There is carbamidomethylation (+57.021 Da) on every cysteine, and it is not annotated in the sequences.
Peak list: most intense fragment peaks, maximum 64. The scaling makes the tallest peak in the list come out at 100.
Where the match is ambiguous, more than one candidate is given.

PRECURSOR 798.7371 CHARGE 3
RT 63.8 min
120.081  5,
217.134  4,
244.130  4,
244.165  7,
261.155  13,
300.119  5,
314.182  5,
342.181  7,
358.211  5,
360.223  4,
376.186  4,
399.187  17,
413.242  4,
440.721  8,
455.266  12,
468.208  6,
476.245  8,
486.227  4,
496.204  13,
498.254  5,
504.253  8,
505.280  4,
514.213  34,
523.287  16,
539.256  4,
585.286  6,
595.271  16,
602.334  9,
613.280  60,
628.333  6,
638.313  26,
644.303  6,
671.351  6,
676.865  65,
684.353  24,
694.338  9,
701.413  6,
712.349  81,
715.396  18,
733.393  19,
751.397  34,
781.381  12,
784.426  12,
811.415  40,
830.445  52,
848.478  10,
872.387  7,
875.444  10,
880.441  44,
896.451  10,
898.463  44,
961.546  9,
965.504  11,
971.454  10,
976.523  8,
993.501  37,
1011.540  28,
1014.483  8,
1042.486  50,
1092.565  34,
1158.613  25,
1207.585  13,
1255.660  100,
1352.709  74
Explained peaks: [(120.081, "imm(F)"), (244.130, "y2-NH3"), (261.155, "y2"), (300.119, "internal PSD"), (342.181, "internal PPF"), (358.211, "internal PFL"), (360.223, "y3"), (376.186, "internal FLD"), (399.187, "b4"), (455.266, "internal PPFL"), (498.254, "b5"), (505.280, "internal PFLF"), (514.213, "internal PSDVD"), (523.287, "y4"), (585.286, "a6"), (595.271, "b6-H2O"), (602.334, "internal PPFLF"), (613.280, "b6"), (628.333, "y10^2"), (638.313, "y5"), (676.865, "y11^2"), (684.353, "a7"), (694.338, "b7-H2O"), (712.349, "b7"), (733.393, "y6-H2O"), (751.397, "y6"), (811.415, "b8"), (880.441, "y7-H2O"), (898.463, "y7"), (971.454, "b9"), (1011.540, "y8"), (1014.483, "a10"), (1042.486, "b10"), (1158.613, "y9"), (1255.660, "y10"), (1352.709, "y11")]
Likeliest peptide: VPSDVDVVCAPPFLFLDYVNK 0.99
PTMs: only the fixed ones; Intensity explained: 73%; Backbone bonds with an ion: 16 of 20; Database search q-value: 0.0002; Protein: Plastid triose phosphate isomerase (A6XGS7); Position in protein: 66-86; Precursor neutral mass: 2393.189 Da

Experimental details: The sample material stems from Polytomella sp. SAG 198.80. The sample: strain: SAG 198.80; material: cells; medium: HBP medium with butyrate (1 gC/L); time: exponential growth phase. Proteolysis was carried out with trypsin. Which instrument? Q Exactive HF.